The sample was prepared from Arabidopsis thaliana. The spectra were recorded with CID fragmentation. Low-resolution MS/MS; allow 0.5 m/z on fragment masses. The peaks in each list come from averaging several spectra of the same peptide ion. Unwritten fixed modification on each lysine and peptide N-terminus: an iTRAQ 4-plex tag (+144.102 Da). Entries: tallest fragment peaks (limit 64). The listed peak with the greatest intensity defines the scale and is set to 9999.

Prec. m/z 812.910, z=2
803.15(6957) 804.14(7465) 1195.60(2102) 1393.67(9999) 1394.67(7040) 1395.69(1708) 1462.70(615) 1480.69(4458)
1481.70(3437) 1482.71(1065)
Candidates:
1. SPTGEVIFGGETMR (uncertain, 60%)
2. something else (uncertain, 40%)
What each peak is: 1195.60 [y11], 1393.67 [y13], 804.14 [precursor-H2O(2+)], 1394.67 [y13+i]